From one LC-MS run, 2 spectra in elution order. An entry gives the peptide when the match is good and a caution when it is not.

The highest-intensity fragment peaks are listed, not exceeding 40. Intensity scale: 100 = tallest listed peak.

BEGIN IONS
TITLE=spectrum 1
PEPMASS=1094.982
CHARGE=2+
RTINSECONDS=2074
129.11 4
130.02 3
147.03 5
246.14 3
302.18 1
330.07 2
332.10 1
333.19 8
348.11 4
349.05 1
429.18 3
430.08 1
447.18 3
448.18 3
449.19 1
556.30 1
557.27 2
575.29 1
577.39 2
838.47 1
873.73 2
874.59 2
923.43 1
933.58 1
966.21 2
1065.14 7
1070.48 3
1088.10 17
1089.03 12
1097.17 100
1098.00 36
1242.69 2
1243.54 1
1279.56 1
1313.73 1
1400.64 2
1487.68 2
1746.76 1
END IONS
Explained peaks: -
Possible peptides: unknown
Observed mass: 2187.949 Da

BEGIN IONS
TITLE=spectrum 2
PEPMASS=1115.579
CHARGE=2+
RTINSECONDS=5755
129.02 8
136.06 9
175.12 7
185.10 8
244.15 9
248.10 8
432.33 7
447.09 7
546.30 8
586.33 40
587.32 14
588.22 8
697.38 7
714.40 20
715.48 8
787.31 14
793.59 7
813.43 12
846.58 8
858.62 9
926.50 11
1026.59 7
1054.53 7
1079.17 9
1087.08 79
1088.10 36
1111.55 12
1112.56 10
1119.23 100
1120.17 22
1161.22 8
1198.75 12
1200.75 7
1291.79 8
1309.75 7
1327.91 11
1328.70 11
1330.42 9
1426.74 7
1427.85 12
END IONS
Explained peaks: -
Possible peptides: unidentified
Observed mass: 2229.143 Da

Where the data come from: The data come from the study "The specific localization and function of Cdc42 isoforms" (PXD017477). Source species: Homo sapiens. The study asks whether the two splice isoforms of CDC42, the ubiquitous (CDC42u) and the brain isoform (CDC42b), bind different partners. GFP-tagged constitutively active forms of each isoform, and a GFP-only control, were expressed in HEK cells and pulled down with GFP-Trap beads. Co-precipitated proteins were identified by LC-MS/MS with 4 replicates per condition. The sample: strain: HEK; material: cell lysate; extract: GFP-Trap immunoprecipitation, on-bead trypsin/LysC digest; time: 2 days after transfection. Cleavage enzyme: trypsin. For these measurements the instrument was Orbitrap Fusion and fragmentation was done by HCD. Fragment tolerance: 0.5 m/z.